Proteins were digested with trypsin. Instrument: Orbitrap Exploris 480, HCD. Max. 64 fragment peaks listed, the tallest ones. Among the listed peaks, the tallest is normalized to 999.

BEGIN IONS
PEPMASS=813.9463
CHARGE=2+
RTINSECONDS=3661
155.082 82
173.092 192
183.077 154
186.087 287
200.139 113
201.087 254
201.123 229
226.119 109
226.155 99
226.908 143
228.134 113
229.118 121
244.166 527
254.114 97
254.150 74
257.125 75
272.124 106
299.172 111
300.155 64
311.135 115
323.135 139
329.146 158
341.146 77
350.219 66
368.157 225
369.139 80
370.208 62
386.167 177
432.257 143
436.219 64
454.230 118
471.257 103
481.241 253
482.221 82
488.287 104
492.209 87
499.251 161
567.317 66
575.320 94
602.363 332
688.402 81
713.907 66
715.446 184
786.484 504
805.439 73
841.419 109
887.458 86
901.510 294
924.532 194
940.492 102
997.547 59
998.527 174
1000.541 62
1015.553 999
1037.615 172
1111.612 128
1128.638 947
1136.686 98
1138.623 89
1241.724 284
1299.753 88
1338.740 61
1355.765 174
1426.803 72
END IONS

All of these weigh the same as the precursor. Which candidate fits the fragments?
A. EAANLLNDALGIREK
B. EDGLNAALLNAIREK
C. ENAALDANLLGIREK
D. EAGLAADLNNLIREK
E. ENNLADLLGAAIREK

Option A. How many b and y ions does each candidate match? 15 for A, 1 for B, 7 for C, 4 for D and 1 for E.

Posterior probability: 99%
Ion assignments: y9+ 1015.553, y10+ 1128.638, y7+ 786.484, y5+ 602.363, y8+ 901.510, int(AN) 186.087, y11+ 1241.724, b2+ 201.087, b5-H2O+ 481.241, b4-H2O+ 368.157, a2+ 173.092, y6+ 715.446, b4+ 386.167, y12+ 1355.765, y9-NH3+ 998.527, b5+ 499.251, b2-H2O+ 183.077, y3+ 432.257, y10-NH3+ 1111.612, int(NL) 228.134, int(NL-CO) 200.139, int(ANL) 299.172, b3+ 272.124, a5+ 471.257, b3-H2O+ 254.114, b5-NH3+ 482.221, b4-NH3+ 369.139, int(AAN) 257.125, parent-NH3++ 805.439, y13+ 1426.803, y13++ 713.907, int(DAL) 300.155, int(AANL) 370.208, y12-NH3+ 1338.740, y9-H2O+ 997.547